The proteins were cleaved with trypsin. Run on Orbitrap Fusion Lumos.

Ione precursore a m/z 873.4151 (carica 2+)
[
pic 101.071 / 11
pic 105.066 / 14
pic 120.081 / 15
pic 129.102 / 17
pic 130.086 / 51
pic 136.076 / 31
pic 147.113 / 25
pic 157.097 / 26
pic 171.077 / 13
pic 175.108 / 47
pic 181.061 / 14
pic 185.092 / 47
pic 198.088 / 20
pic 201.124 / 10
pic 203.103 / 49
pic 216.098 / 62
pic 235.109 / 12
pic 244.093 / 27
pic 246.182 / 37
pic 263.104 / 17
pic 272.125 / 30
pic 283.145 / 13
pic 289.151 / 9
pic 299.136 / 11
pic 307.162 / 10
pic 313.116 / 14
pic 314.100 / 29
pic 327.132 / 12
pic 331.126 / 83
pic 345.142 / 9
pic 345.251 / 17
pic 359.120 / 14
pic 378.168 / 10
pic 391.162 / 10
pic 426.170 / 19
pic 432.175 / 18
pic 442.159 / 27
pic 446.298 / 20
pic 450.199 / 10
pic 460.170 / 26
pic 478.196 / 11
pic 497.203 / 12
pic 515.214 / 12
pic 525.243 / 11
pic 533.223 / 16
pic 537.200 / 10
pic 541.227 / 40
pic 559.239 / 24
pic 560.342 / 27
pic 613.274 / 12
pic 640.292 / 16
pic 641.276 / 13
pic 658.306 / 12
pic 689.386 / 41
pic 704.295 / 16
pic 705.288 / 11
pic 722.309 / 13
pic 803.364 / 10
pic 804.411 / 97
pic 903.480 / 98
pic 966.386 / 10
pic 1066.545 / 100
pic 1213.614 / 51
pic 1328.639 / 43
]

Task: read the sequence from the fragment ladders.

For the precursor at m/z 873.4151 in charge state 2+, the neutral mass is 1744.816 Da.

y ladder (C-terminus first), start = water + proton (19.018):
y1 147.113: +128.095 = K
y2 246.182: +99.069 = V
y3 345.251: +99.069 = V
y4 446.298: +101.047 = T
y5 560.342: +114.044 = N
y6 689.386: +129.044 = E
y7 804.411: +115.025 = D
y8 903.480: +99.069 = V
y9 1066.545: +163.065 = Y
y10 1213.614: +147.069 = F
y11 1328.639: +115.025 = D
What remains between the final y ion and the whole peptide (MH+)? 417.18 = an unassigned stretch

Take a proton (1.007) as the start and read the b series from the N-terminus:
b2 203.103: +202.096 = possibly A + M, or T + T (order not shown)
b ion 533.223: +330.120 = an unassigned stretch

Between the cleavages of b 203.103 and y 1328.639, by the precursor mass: 215.09 = possibly N + T, or Q + S (order not shown)

What the steps support is [202.096 Da][215.09 Da]DFYVDENTVVK; they leave the rest open.

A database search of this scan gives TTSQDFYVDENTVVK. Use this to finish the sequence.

202.096: TT, 202.095 by calculation
215.09: SQ, 215.091 by calculation
Calculated mass 1744.816 Da; observed 1744.816 Da.

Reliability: 99%
Peak identities:
- y9+, 1066.545
- y8+, 903.480
- y7+, 804.411
- int. SQD, 331.126
- int. SQ, 216.098
- y10+, 1213.614
- y1-NH3+, 130.086
- b2+, 203.103
- a2+, 175.108
- b2-H2O+, 185.092
- y11+, 1328.639
- y6+, 689.386
- y2+, 246.182
- immonium Y, 136.076
- b3-H2O+, 272.125
- int. QD, 244.093
- y5+, 560.342
- int. DENT, 460.170
- y1+, 147.113
- y4+, 446.298
- int. SQ-H2O, 198.088
- int. DFY, 426.170
- int. TSQD, 432.175
- y3+, 345.251
- int. DF, 263.104
- y1-H2O+, 129.102
- b5+, 533.223
- immonium F, 120.081
- int. DEN, 359.120
- int. SQD-H2O, 313.116
- b5-H2O+, 515.214
- int. DF-CO, 235.109
- int. ENT-H2O, 327.132
- immonium Q, 101.071
- int. SQDF, 478.196
- int. YVD, 378.168
- int. QDF, 391.162
- int. TV, 201.124
- int. ENT, 345.142